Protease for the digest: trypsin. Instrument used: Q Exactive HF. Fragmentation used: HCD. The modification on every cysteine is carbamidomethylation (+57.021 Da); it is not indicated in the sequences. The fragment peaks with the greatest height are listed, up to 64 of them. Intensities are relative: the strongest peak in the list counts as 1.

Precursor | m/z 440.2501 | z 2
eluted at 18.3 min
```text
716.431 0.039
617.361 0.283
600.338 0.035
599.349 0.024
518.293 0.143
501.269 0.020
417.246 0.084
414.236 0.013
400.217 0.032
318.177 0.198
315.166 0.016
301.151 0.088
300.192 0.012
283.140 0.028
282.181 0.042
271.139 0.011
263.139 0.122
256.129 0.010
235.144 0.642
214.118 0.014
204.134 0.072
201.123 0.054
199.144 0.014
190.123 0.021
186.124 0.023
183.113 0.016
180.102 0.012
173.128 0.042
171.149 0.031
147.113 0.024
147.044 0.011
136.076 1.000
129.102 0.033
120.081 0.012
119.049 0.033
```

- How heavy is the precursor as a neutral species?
  Multiplying (m/z − 1.00728) by 2 gives a neutral mass of 878.486 Da.

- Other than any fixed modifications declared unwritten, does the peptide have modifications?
  No reportable modification.

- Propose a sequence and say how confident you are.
  YVVTVNGK (confidence 99%)

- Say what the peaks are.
  147.113: y1; 204.134: y2; 318.177: y3; 417.246: y4; 518.293: y5; 617.361: y6; 716.431: y7; 263.139: b2; 129.102: y1-H2O; 186.124: y2-H2O; 301.151: y3-NH3; 400.217: y4-NH3; 501.269: y5-NH3; 599.349: y6-H2O; 600.338: y6-NH3; 235.144: a2; 171.149: internal VV-CO; 173.128: internal VT-CO; 183.113: internal VT-H2O; 199.144: internal VV; 201.123: internal VT; 214.118: internal VN; 271.139: internal VNG; 282.181: internal VVT-H2O; 300.192: internal VVT; 315.166: internal TVN; 414.236: internal VTVN; 136.076: immonium Y

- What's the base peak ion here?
  The ion immonium Y gives the peak at m/z 136.076; it corresponds to the immonium ion of tyrosine.

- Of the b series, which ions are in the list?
  b2.

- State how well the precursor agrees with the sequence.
  Calculated m/z: 440.2504; error: -0.6 ppm.